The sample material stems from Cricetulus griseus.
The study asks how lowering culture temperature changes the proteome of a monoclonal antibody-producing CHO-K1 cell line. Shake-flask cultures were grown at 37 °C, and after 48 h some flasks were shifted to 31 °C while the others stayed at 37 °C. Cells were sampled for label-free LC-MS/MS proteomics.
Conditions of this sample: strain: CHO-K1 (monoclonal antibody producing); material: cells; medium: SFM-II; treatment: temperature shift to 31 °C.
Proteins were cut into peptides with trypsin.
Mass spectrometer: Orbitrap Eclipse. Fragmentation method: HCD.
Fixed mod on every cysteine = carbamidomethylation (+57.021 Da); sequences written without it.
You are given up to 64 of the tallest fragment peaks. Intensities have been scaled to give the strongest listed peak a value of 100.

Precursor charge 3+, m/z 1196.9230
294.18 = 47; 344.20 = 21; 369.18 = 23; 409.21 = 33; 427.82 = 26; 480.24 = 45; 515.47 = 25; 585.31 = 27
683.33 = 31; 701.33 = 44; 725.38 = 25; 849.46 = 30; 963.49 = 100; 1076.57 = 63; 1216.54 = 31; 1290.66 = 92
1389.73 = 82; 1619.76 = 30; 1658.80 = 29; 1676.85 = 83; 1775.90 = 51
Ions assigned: 294.18 y2+ +FK, 409.21 y3+ +D, 480.24 y4+ +A, 963.49 y8+, 1076.57 y9+ +I, 1290.66 y11+ +DV, 1389.73 y12+ +V, 1676.85 y15+ +GTE, 1775.90 y16+ +V, 701.33 b8+, 1216.54 b13+, 369.18 b4-H2O+, 683.33 b8-H2O+
Peptide call: ALSDATAAAEEGEALQWVVGTEVDVINQQLADFK
Confidence in the match: 0.90
Calculated mass: 3587.7631 Da; Mass error: -4.4 ppm; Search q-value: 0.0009; Measured neutral mass: 3587.747 Da; Order not fixed by the main ion series: A1-A8, A9-E13, A14-V18, G20-E22, D24-V25, N27-L30, F33-K34